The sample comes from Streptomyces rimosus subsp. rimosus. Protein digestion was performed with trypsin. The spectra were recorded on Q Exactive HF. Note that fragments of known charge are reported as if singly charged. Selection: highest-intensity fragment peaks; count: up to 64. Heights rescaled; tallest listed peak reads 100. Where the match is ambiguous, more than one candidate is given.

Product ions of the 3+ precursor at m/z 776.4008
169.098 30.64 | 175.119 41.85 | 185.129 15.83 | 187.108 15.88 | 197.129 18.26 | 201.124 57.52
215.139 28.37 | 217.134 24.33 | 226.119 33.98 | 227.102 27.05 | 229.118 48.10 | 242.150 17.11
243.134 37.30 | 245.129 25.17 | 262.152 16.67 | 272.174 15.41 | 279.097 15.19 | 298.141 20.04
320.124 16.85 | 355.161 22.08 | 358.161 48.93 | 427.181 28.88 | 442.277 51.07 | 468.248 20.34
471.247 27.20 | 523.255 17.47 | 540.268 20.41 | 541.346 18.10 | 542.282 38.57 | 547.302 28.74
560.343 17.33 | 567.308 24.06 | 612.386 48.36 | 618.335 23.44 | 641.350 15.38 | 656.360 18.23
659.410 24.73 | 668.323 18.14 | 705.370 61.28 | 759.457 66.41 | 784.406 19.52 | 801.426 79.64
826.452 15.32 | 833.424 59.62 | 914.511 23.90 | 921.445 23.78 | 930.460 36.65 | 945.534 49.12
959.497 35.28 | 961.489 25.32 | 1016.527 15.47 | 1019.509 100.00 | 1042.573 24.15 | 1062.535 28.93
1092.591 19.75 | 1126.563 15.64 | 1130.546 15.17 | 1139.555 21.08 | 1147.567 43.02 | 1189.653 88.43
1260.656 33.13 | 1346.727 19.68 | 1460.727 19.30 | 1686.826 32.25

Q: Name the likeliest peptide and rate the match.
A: DLELAVPEAELQWQSAWVSR (probable)

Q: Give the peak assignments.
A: 175.119 is y1 | 262.152 is y2 | 547.302 is y4 | 618.335 is y5 | 705.370 is y6 | 833.424 is y7 | 1019.509 is y8 | 1147.567 is y9 | 1260.656 is y10 | 1460.727 is y12 | 1686.826 is y14 | 229.118 is b2 | 358.161 is b3 | 471.247 is b4 | 542.282 is b5 | 641.350 is b6 | 1130.546 is y9-NH3 | 201.124 is a2 | 298.141 is int. PEA | 427.181 is int. PEAE | 540.268 is int. PEAEL | 668.323 is int. PEAELQ

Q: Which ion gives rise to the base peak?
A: Assignment for m/z 1019.509: y8, i.e. the last 8 residues (WQSAWVSR), charge 1+.

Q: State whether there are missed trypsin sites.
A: No missed sites.